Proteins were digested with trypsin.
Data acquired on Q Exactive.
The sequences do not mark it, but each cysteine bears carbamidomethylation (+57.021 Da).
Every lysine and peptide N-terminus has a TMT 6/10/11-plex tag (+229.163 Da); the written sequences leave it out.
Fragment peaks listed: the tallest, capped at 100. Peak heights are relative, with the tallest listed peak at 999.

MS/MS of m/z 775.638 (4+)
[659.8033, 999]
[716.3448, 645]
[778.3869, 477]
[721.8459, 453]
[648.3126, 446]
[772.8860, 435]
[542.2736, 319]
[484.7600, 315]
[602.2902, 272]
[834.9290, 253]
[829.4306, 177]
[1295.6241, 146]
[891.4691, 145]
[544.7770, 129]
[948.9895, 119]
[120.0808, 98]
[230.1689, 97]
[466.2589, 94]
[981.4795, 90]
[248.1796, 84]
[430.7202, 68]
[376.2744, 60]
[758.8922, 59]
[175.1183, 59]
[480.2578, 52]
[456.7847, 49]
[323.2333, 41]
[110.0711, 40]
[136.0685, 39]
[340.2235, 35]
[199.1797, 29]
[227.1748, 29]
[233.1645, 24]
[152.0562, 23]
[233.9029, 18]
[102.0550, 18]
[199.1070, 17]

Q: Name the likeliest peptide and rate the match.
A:
  DRTSGNVEDDLIIFPDDCEFKR (prob. 0.99)

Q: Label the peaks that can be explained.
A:
- 659.8033: b10++
- 716.3448: b11++
- 778.3869: y10++
- 721.8459: y9++
- 648.3126: y8++
- 772.8860: b12++
- 542.2736: y6++
- 484.7600: y5++
- 602.2902: b9++
- 834.9290: y11++
- 829.4306: b13++
- 1295.6241: y8+
- 891.4691: y12++
- 544.7770: b8++
- 948.9895: y13++
- 120.0808: Imm-F
- 230.1689: intact tag
- 430.7202: b6++
- 175.1183: y1+
- 480.2578: b7++
- 340.2235: y3++
- 199.1797: internal LI-CO
- 227.1748: internal LI
- 102.0550: Imm-E

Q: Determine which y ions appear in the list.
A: y1, y3, y5, y6, y8, y9, y10, y11, y12 and y13.

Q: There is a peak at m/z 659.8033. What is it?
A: The ion b10++ gives the peak at m/z 659.8033; it corresponds to the first 10 residues (DRTSGNVEDD), charge 2+.

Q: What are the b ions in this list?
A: b6, b7, b8, b9, b10, b11, b12 and b13.